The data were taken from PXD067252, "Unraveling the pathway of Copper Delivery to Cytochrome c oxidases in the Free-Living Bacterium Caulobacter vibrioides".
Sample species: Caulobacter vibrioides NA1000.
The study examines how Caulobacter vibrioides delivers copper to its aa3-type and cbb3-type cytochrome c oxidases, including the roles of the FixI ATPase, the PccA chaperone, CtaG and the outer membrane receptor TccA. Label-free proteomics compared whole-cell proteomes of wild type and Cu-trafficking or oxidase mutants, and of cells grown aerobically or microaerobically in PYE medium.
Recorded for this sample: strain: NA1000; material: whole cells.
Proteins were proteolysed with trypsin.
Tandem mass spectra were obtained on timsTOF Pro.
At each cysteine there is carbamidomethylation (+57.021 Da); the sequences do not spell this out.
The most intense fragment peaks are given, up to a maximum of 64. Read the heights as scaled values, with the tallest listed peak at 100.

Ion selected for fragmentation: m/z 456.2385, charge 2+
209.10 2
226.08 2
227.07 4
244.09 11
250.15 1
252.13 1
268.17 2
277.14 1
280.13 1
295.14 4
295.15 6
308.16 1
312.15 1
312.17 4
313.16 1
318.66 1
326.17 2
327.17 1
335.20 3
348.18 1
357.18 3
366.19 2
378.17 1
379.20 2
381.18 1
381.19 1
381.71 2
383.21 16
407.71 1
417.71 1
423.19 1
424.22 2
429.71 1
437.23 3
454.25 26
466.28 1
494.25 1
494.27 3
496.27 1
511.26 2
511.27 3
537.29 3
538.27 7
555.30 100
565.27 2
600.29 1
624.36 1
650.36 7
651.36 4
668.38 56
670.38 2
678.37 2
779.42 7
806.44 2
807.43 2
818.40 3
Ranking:
  DQITAAHR: 99%
Molecular formula: C37H62N14O13; Error: +0.4 ppm; Share of listed intensity explained: 81%; Source protein: DUF3606 domain-containing protein (CCNA_00428, A0A0H3C5V9); Protein positions: 36-43; Protein's organism: Caulobacter vibrioides; Precursor neutral mass: 910.462 Da; Residues whose order the peaks leave open: D1-Q2, H7-R8
Interpreted peaks:
| m/z | ion |
|---|---|
| 226.08 | b_2-H2O |
| 227.07 | b_2-NH3 |
| 244.09 | b_2 |
| 295.15 | y_2-NH3 |
| 312.17 | y_2 |
| 357.18 | b_3 |
| 366.19 | y_3-NH3 |
| 381.19 | internal-TAAH |
| 383.21 | y_3 |
| 437.23 | y_4-NH3 |
| 454.25 | y_4 |
| 511.26 | b_5-H2O |
| 537.29 | y_5-H2O |
| 538.27 | y_5-NH3 |
| 555.30 | y_5 |
| 600.29 | b_6 |
| 650.36 | y_6-H2O |
| 651.36 | y_6-NH3 |
| 668.38 | y_6 |
| 779.42 | y_7-NH3 |